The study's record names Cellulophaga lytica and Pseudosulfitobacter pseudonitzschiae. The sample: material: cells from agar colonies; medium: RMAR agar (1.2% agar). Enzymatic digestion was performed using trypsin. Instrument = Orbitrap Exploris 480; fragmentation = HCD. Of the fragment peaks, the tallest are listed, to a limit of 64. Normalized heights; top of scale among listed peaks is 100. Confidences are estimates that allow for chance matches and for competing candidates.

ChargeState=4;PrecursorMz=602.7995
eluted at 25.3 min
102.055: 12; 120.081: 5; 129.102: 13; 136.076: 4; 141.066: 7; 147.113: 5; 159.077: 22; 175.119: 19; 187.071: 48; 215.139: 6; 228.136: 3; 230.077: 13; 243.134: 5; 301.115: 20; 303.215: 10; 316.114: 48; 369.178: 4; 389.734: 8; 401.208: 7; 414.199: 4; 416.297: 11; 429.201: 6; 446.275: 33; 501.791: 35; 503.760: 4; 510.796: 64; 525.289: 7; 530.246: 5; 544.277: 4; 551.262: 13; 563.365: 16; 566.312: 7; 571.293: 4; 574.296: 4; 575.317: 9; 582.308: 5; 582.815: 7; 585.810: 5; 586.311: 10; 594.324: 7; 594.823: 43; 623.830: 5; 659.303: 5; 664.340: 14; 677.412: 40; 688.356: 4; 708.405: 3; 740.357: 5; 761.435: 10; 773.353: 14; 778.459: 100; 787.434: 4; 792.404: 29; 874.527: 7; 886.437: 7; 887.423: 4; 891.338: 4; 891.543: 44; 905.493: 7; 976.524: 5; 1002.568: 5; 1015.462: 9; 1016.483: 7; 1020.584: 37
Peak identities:
* 147.113 = y1 +K
* 544.277 = y4 +SFY
* 659.303 = y5 +D
* 773.353 = y6 +N
* 886.437 = y7 +L
* 1015.462 = y8 +E
* 708.405 = b6
* 525.289 = b9²⁺ +INN
* 582.308 = b10²⁺ +N
* 129.102 = y1-H2O
* 623.830 = b11-H2O²⁺
* 688.356 = b12-H2O²⁺
* 102.055 = imm E
* 120.081 = imm F
* 136.076 = imm Y
Sequences that fit: {"TKVEHLINNNTEELNDSFYK": 0.90}
Modified residues: none
Elemental formula: C105H162N28O37
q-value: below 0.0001
Protein's organism: Cellulophaga lytica
Precursor neutral mass: 2407.169 Da